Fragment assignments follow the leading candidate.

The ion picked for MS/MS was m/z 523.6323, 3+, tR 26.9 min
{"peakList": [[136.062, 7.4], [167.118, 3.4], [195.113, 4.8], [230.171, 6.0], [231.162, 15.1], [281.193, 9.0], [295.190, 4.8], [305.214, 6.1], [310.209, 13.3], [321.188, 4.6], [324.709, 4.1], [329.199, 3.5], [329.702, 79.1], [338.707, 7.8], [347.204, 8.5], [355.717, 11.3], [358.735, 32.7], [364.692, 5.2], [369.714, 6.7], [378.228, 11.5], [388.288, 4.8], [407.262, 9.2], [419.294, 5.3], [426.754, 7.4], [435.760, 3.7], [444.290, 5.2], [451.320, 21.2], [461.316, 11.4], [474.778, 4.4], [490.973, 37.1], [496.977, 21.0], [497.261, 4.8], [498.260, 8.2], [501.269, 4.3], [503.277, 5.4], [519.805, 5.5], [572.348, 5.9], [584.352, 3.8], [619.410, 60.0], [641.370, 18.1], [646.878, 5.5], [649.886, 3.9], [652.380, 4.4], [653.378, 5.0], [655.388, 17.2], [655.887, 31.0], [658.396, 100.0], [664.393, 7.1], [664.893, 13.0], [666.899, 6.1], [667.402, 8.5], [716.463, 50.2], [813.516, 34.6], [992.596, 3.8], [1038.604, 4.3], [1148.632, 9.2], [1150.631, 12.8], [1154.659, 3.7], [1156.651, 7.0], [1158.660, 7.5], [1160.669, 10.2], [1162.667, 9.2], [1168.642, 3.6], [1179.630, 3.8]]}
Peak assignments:
mz,ion
167.118,int(PP-CO)
195.113,int(PP)
231.162,b1 2+
295.190,b2 2+
305.214,whole tag
310.209,y3 2+
329.702,b3-H3PO4 2+
358.735,y4 2+
378.228,b4-H3PO4 2+
407.262,y5 2+
426.754,b5-H3PO4 2+
451.320,y1
461.316,b1
490.973,prec-H3PO4 3+
572.348,b2-NH3
619.410,y3
658.396,b3-H3PO4
716.463,y4
813.516,y5
First choice: [+304.2071]-RQS[+79.9663]PPPAK[+304.2071] [near certain]
Mods: a TMTpro tag on the N-terminus, phosphorylation on S3 and a TMTpro tag on K8; Elemental formula: C54[13C]14H116N15[15N]4O20P; Theoretical neutral mass: 1567.8733 Da; Precursor mass error: +1.1 ppm; Intensity explained: 60%; Bond coverage: 6 of 7; Source protein: Zinc finger CCCH domain-containing protein 18 (ZC3H18, Q86VM9); Location: 840-847; Protein's organism: Homo sapiens; Cleavage: one end was not made by the enzyme

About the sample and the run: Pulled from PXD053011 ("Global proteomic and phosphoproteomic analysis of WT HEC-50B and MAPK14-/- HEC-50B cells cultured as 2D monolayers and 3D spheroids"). The specimen is from Homo sapiens. Sample details: strain: HEC-50B; material: cells; time: 12 days culture; extract: phosphopeptides (Fe-NTA enrichment); mixed conditions: wild type and MAPK14 knockout, 2D monolayer and 3D spheroid; fraction: 3. Cleaved with trypsin. The instrument was Orbitrap Exploris 480, and the fragmentation method was HCD.